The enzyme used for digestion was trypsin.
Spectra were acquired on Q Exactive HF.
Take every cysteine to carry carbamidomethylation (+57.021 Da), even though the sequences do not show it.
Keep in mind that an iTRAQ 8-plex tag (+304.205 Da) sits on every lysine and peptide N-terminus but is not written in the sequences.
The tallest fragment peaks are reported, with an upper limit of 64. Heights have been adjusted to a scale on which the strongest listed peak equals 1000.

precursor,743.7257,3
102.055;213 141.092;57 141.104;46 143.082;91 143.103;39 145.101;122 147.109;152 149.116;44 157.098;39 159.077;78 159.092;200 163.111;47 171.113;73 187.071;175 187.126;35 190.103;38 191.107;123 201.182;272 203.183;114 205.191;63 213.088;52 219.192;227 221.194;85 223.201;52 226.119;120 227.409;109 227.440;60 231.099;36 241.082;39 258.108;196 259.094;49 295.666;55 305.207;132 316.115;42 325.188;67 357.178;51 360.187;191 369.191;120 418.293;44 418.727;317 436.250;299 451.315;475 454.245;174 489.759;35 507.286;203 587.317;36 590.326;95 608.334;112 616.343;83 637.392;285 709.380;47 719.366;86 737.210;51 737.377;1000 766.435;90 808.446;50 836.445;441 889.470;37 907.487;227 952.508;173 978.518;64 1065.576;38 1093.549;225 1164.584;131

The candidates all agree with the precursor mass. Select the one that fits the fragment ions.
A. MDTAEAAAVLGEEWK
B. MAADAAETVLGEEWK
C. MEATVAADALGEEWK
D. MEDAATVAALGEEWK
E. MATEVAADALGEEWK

(E)

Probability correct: 0.99
Peaks accounted for: 102.055 (imm(E)); 143.082 (int. AA); 159.077 (int. AD-CO); 159.092 (imm(W)); 171.113 (int. VA); 187.071 (int. AD); 258.108 (int. AAD); 357.178 (int. VAAD); 436.250 (b_1+); 451.315 (y_1+); 507.286 (b_2+); 590.326 (b_3-H2O+); 608.334 (b_3+); 637.392 (y_2+); 709.380 (a_4+); 719.366 (b_4-H2O+); 737.377 (b_4+); 766.435 (y_3+); 808.446 (a_5+); 836.445 (b_5+); 889.470 (b_6-H2O+); 907.487 (b_6+); 952.508 (y_5+); 978.518 (b_7+); 1065.576 (y_6+); 1093.549 (b_8+); 1164.584 (b_9+)